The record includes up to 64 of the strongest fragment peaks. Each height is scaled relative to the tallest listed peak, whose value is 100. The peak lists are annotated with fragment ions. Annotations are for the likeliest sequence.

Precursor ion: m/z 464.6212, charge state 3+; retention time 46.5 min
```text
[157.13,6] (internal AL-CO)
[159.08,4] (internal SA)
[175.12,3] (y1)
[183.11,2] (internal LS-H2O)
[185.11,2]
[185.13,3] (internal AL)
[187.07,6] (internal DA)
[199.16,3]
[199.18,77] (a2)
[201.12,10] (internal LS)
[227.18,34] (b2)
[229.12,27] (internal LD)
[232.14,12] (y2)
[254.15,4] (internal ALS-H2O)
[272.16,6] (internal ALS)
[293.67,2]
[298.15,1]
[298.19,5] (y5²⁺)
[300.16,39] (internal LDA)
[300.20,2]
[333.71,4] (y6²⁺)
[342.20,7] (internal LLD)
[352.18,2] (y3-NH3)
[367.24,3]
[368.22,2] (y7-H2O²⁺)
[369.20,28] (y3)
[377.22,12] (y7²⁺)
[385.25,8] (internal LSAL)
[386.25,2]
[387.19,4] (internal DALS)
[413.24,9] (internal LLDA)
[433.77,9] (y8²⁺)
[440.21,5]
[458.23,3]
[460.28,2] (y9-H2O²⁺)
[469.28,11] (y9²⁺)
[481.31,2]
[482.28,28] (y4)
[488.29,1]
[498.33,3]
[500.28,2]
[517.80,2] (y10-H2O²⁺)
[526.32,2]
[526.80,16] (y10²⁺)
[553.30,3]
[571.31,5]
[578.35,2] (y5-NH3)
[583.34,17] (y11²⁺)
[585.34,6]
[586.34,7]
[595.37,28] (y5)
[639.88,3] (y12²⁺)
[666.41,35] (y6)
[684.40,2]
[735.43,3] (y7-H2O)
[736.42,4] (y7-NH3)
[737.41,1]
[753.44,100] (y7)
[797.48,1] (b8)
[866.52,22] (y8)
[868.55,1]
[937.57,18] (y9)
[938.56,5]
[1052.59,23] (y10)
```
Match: ILLDALSALLHGR
Probability correct: 0.99
Elemental formula: C63H110N18O17
Calculated monoisotopic mass: 1390.8296 Da
Error: +8.7 ppm
Backbone bonds with an ion: 12 of 12
Organism: Nitratidesulfovibrio vulgaris
Precursor neutral mass: 1390.842 Da
Order not fixed by the main ion series: none

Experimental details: The study covers Nitratidesulfovibrio vulgaris str. Hildenborough and Methanococcus maripaludis S2. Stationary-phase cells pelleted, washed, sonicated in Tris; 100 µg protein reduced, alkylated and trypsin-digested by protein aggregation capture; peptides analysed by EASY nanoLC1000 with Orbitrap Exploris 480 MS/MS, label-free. Experimental condition: material: whole cells; medium: CCMA medium, anaerobic, 37 °C; time: stationary phase. Proteolytic enzyme: trypsin. These are HCD spectra acquired on Orbitrap Exploris 480.